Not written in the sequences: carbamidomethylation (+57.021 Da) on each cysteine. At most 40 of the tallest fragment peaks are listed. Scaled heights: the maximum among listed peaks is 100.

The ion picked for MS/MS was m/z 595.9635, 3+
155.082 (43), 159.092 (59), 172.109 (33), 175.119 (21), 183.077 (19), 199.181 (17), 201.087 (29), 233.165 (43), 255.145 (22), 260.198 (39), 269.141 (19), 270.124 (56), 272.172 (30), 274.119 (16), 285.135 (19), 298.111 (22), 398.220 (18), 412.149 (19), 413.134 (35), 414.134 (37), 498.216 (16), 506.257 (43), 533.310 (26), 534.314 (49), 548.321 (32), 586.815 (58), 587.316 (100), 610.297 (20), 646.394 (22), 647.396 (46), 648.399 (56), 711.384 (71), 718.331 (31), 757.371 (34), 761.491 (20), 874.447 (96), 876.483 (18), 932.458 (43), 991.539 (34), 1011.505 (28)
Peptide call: QWAELFHYYYIPR 99%
PTMs: none
Formula: C89H116N20O20
Backbone bonds with an ion: 6 of 12
Organism: Bombyx mori
Measured neutral mass: 1784.869 Da
Residues whose order the peaks leave open: Q1-F6, Y10-I11
Labelled peaks: W immonium (159.092) | y1 (175.119) | y2-NH3 (255.145) | y2 (272.172) | int LFH (398.220) | y7²⁺ (506.257) | y4 (548.321) | b5-H2O (610.297) | y5 (711.384) | b6-H2O (757.371) | y6 (874.447) | y7 (1011.505)

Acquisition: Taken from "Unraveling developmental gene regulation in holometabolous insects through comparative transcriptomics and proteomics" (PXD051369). Derived from Bombyx mori. Experimental condition: material: whole animal; time: pupa, day 3 post-pupation; stage: pupa. The proteins underwent trypsin digestion. MS instrument: Orbitrap Exploris 480 | fragmentation: HCD.